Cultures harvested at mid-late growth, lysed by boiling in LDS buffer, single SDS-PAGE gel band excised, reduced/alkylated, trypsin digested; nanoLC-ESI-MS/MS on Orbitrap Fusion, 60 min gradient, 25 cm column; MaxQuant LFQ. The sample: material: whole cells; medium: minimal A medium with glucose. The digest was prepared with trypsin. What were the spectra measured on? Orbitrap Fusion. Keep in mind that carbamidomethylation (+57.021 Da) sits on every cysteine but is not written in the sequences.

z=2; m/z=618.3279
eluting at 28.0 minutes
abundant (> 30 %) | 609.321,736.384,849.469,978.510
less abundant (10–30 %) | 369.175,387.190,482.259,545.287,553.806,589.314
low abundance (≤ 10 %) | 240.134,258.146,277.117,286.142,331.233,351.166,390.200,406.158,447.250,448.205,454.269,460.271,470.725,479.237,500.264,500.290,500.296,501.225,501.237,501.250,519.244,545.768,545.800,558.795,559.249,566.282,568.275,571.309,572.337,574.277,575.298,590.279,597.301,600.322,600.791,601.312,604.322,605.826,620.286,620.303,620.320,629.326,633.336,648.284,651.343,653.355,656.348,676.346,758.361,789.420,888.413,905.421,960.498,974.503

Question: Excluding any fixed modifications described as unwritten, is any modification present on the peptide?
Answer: The answer is no.

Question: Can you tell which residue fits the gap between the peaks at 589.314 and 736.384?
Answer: The gap is 147.070, which matches phenylalanine (F), residue mass 147.068.

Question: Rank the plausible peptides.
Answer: {"EKELFEELAK": "almost certain, 99%"}

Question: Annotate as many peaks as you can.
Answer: 609.321 p-H2O(2+), 978.510 y(8), 736.384 y(6), 849.469 y(7), 589.314 y(5), 553.806 y(9)(2+), 369.175 b(3)-H2O, 387.190 b(3), 482.259 b(4)-H2O, 331.233 y(3), 240.134 b(2)-H2O, 519.244 int ELFE, 406.158 int FEE, 460.271 y(4), 960.498 y(8)-H2O, 500.264 b(4), 905.421 b(7), 277.117 int FE, 629.326 b(5)-H2O, 501.250 b(8)-NH3(2+), 758.361 b(6)-H2O, 258.146 b(2), 390.200 int ELF, 571.309 y(5)-H2O

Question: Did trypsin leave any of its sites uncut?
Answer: Number missed: 1, directly after K2.

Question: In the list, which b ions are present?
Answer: b2, b3, b4 and b7.

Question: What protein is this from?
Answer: Curved DNA-binding protein (cbpA, A0AAC9CZ66, Flavobacterium anhuiense), residues 293 to 302; the same sequence is also encoded elsewhere (other genes: 2).

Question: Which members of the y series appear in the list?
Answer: y3, y4, y5, y6, y7, y8 and y9.